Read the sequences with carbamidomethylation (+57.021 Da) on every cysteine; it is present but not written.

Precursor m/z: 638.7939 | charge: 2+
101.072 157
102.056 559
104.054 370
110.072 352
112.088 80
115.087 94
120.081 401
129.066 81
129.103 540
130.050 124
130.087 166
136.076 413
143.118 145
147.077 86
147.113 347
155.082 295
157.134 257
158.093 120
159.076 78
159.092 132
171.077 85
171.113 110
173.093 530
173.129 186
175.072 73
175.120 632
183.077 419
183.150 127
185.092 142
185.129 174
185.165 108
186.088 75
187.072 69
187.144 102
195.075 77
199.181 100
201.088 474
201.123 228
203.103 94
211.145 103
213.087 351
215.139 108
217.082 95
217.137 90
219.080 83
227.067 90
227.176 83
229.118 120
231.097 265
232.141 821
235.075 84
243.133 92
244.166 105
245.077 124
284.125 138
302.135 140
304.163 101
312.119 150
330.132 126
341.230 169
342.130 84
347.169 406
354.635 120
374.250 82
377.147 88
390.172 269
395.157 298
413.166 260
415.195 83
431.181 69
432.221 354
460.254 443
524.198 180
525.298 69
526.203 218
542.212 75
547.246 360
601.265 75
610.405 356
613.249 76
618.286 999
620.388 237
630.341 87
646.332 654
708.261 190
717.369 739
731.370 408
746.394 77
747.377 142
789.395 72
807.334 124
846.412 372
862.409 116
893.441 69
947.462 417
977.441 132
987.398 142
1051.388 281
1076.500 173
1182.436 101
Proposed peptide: EAETEAWIN[Deamidated]GR
Estimated probability: 0.99
Mods: deamidation on N9 | Molecular formula: C54H81N15O21 | Monoisotopic mass: 1275.5731 Da | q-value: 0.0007 | From protein: Phosphoadenylyl-sulfate reductase (Thioredoxin) (Esi_0274_0029, D7FUM6) | Observed mass: 1275.573 Da
Annotated peaks: 175.120 is y1, 232.141 is y2, 347.169 is y3, 460.254 is y4, 646.332 is y5, 717.369 is y6, 846.412 is y7, 947.462 is y8, 1076.500 is y9, 201.088 is b2, 330.132 is b3, 431.181 is b4, 158.093 is y1-NH3, 415.195 is y7-NH3(2+), 183.077 is b2-H2O, 312.119 is b3-H2O, 413.166 is b4-H2O, 542.212 is b5-H2O, 613.249 is b6-H2O, 102.056 is a1, 173.093 is a2, 302.135 is a3, 112.088 is imm R-NH3, 159.092 is imm W

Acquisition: Source species: Ectocarpus siliculosus. Sample conditions: strain: Ec32; material: histones from isolated nuclei; extract: acid-extracted histones, SDS-PAGE gel band, protease digest. Proteins were subjected to digestion with trypsin. Mass spectrometer Q Exactive HF-X, fragmentation HCD.